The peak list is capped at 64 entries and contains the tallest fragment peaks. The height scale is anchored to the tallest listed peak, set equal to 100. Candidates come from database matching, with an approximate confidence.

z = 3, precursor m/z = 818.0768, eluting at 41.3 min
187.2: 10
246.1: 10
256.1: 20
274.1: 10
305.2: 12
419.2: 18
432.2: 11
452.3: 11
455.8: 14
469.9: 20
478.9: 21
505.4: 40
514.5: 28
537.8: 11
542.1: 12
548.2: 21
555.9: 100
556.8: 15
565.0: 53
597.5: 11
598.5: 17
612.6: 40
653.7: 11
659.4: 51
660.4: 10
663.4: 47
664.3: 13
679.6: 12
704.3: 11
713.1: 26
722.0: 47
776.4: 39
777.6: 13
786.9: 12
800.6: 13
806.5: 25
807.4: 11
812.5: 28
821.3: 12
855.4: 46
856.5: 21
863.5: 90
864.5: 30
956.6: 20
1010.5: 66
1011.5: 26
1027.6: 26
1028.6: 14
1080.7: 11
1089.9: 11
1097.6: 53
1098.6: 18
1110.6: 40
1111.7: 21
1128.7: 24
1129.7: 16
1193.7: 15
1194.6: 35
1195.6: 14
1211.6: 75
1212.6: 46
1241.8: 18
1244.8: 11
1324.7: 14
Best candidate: DSTGAKVPVTATLNSFSIDENTGK
Confidence: high
Runners-up: nothing close
Monoisotopic mass: 2451.2129 Da | Backbone bonds with an ion: 15 of 23 | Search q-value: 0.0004 | Source protein: Basal-body rod modification protein FlgD (Ccel_2044, B8I3P7) | Protein positions: 241-264 | Neutral mass: 2451.209 Da | Order not fixed by the main ion series: D1-A5, K6-V7, P8-V9, T22-K24
Fragment ions: y3 (305.2) | y4 (419.2) | y5 (548.2) | y6 (663.4) | y7 (776.4) | y8 (863.5) | y9 (1010.5) | y10 (1097.6) | y11 (1211.6) | y12 (1324.7) | b5 (432.2) | b7 (659.4) | b9 (855.4) | b10 (956.6) | b10++ (478.9) | b11 (1027.6) | b11++ (514.5) | b12 (1128.7) | b12++ (565.0) | b13 (1241.8) | b15++ (722.0) | y2-NH3 (187.2) | y11-H2O (1193.7) | b12-H2O (1110.6) | b12-H2O++ (555.9) | b13-H2O++ (612.6) | p-H2O+++ (812.5) | b7 13C (660.4) | y6 13C (664.3) | y7 13C (777.6) | b9 13C (856.5) | y8 13C (864.5) | y9 13C (1011.5) | b11 13C (1028.6) | y10 13C (1098.6) | b12-H2O 13C (1111.7) | b12 13C (1129.7) | y11 13C (1212.6)

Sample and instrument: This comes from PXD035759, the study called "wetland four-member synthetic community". A four-species synthetic wetland community (cellulolytic fermenter, sulfate reducer, hydrogenotrophic and acetoclastic methanogens) was grown on cellulose for 7 days, with or without daily sulfate addition, to study cross-feeding and the response to sulfate intrusion. Conditions of this sample: organism: Ruminiclostridium cellulolyticum + Desulfovibrio vulgaris + Methanospirillum hungatei + Methanosaeta concilii; strain: H10 + Hildenborough + JF-1 + GP6; material: cells (quad-culture cell pellet); medium: modified VM medium with 10 g/L cellulose. The proteins had been digested by trypsin. Data were collected with HCD fragmentation on LTQ Orbitrap Elite. Low-resolution MS/MS; allow 0.5 m/z on fragment masses.